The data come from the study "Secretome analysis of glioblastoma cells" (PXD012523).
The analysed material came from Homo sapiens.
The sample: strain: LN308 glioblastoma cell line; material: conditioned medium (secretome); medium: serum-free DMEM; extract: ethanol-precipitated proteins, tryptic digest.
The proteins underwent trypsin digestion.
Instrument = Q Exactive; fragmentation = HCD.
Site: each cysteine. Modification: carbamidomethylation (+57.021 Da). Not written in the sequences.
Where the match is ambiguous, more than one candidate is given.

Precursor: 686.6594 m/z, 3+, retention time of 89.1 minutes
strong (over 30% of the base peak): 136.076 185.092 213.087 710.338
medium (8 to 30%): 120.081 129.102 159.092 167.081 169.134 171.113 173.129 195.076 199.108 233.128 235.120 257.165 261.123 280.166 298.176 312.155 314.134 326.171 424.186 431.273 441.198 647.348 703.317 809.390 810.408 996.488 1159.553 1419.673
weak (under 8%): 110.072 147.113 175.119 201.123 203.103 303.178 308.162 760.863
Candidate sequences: {"(+26.02)-EGIDPTPYYWYTDQRK": "strong, 85%"}
Calculated mass: 2056.9531 Da
Mass error: +1.6 ppm
Share of listed intensity explained: 79%
Cleavages seen: 11 of 15
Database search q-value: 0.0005
Precursor neutral mass: 2056.956 Da
Assignments: y(1)-H2O = 129.102, immonium Y = 136.076, y(1) = 147.113, immonium W = 159.092, internal GI = 171.113, a(2) = 185.092, b(2)-H2O = 195.076, internal PT = 199.108, b(2) = 213.087, internal PY-CO = 233.128, internal PY = 261.123, a(3) = 298.176, b(3)-H2O = 308.162, internal DPT = 314.134, b(3) = 326.171, internal PYY = 424.186, y(3) = 431.273, b(4) = 441.198, y(5) = 647.348, y(10)++ = 710.338, y(11)++ = 760.863, y(12)++ = 809.390, y(6) = 810.408, y(7) = 996.488, y(8) = 1159.553, y(10) = 1419.673